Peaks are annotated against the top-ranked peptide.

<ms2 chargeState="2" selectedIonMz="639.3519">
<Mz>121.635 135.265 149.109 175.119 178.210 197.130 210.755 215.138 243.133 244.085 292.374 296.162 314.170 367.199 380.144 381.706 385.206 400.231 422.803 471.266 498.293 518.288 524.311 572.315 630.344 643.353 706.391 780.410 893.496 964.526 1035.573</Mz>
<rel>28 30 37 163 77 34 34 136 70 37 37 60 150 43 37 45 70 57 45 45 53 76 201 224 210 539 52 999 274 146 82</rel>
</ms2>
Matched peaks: 175.119 is y1 +R, 400.231 is y3 +PQ, 471.266 is y4 +A, 572.315 is y5 +T, 643.353 is y6 +A, 780.410 is y7 +H, 893.496 is y8 +L, 964.526 is y9 +A, 1035.573 is y10 +A, 518.288 is y10 2+, 243.133 is b2 +EL, 314.170 is b3 +A, 385.206 is b4 +A, 498.293 is b5 +L, 706.391 is b7 +HA, 381.706 is y7-H2O 2+, 296.162 is b3-H2O, 367.199 is b4-H2O, 215.138 is a2, 630.344 is p-H2O 2+
Leading candidate: ELAALHATAPQR, probability 99%
Chemical formula: C55H92N18O17; Share of listed intensity explained: 85%; Bond coverage: 9 of 11; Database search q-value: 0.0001

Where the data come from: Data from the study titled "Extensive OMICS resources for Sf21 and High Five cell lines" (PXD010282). The study's record names Spodoptera frugiperda and Trichoplusia ni. Recorded for this sample: strain: High Five; material: cells; extract: tryptic peptides, high pH reversed-phase prefractionated; method: MaxQuant Andromeda peak list, HCD FTMS. The proteins were cleaved with trypsin. Multiply charged fragments may be listed at their singly charged m/z, since the data were charge-deconvoluted.